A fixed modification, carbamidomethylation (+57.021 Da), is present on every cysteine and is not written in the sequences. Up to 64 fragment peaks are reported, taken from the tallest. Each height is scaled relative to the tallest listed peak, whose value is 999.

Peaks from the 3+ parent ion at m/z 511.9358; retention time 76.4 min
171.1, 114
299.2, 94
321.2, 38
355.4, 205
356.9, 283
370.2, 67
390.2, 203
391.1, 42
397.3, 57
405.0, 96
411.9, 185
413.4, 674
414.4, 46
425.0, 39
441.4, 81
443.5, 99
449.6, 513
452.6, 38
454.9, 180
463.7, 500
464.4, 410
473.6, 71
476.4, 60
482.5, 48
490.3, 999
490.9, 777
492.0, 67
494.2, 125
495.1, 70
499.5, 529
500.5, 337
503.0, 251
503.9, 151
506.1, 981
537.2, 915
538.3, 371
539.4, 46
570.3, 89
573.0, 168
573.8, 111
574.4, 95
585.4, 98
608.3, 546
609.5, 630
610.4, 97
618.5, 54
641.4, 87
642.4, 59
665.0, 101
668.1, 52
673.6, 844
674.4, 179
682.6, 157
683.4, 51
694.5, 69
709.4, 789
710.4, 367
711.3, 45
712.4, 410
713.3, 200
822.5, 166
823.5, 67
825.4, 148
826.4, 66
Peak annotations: 608.3 -> y5+; 709.4 -> y6+ +T; 355.4 -> y6++; 822.5 -> y7+ +L; 411.9 -> y7++; 494.2 -> b4+; 641.4 -> b5+ +F; 321.2 -> b5++; 712.4 -> b6+ +A; 356.9 -> b6++; 825.4 -> b7+ +L; 413.4 -> b7++; 463.7 -> b8++ +T; 537.2 -> b9++ +F; 390.2 -> b3-NH3+; 454.9 -> b8-H2O++; 506.1 -> prec-H2O+++; 391.1 -> b3-NH3+ 13C; 710.4 -> y6+ 13C; 713.3 -> b6+ 13C; 823.5 -> y7+ 13C; 826.4 -> b7+ 13C
Candidate: M[Oxidation]KMSFALTFRSAK (tentative); else MKM[Oxidation]SFALTFRSAK (tentative)
These differ only in where the modification sits.
Protein: NAD-dependent protein lipoamidase sirtuin-4, mitochondrial (SIRT4, Q9Y6E7)
Species: Homo sapiens
Measured neutral mass: 1532.786 Da

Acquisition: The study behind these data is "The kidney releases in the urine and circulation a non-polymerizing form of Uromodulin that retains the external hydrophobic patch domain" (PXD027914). The sample derives from Homo sapiens. Enzyme: trypsin. The fragments were produced by CID. MS2 resolution: low (0.5 m/z tolerance).